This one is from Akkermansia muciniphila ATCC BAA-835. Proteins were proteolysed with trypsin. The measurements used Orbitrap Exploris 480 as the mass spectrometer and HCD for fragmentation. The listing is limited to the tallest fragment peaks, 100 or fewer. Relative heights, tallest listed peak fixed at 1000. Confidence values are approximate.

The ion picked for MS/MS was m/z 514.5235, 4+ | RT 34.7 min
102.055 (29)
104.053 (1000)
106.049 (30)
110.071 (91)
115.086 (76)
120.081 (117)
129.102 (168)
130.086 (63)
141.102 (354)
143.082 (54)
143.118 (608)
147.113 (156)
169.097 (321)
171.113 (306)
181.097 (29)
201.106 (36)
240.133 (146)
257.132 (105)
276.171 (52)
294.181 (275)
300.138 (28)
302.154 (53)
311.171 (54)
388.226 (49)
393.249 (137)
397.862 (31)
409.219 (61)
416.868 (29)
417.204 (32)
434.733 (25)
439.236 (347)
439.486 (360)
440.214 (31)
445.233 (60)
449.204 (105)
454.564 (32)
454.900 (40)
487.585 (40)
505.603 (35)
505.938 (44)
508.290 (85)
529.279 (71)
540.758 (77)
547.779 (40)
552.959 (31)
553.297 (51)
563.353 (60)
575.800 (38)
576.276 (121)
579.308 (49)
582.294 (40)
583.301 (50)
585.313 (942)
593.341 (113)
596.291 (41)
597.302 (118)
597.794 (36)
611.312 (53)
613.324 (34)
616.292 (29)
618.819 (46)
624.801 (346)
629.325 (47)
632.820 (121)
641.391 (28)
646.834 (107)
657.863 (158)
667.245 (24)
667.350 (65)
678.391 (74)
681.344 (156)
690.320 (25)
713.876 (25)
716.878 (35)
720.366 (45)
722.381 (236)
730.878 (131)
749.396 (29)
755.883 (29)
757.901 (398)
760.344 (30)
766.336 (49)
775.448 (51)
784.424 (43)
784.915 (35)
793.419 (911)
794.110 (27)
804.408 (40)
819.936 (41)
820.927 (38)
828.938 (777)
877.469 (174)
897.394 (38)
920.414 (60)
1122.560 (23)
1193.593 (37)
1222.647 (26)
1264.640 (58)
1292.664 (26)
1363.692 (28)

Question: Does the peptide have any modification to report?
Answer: Negative.

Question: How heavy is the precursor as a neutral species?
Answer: The m/z less the proton mass (1.00728), all multiplied by 4, is 2054.065 Da.

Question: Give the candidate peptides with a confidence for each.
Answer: GLMPAAAEESLREHGIVFK 99%

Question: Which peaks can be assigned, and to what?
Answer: 102.055 is immonium E | 104.053 is immonium M | 110.071 is immonium H | 115.086 is int(AA-CO) | 120.081 is immonium F | 129.102 is y(1)-H2O+ | 130.086 is y(1)-NH3+ | 141.102 is int(PA-CO) | 143.082 is int(AA) | 143.118 is a(2)+ | 147.113 is y(1)+ | 169.097 is int(PA) | 171.113 is b(2)+ | 240.133 is int(PAA) | 276.171 is y(2)-H2O+ | 294.181 is y(2)+ | 300.138 is int(MPA) | 302.154 is b(3)+ | 311.171 is int(PAAA) | 393.249 is y(3)+ | 439.236 is y(16)++++ | 439.486 is y(16)++++ isotope | 440.214 is int(PAAAE) | 505.603 is y(13)+++ | 505.938 is y(13)+++ isotope | 529.279 is y(14)+++ | 552.959 is y(15)+++ | 553.297 is y(15)+++ isotope | 563.353 is y(5)+ | 585.313 is y(16)+++ | 593.341 is y(10)++ | 657.863 is y(11)++ | 713.876 is y(12)-NH3++ | 722.381 is y(12)++ | 757.901 is y(13)++ | 793.419 is y(14)++ | 819.936 is y(15)-H2O++ | 828.938 is y(15)++ | 877.469 is y(16)++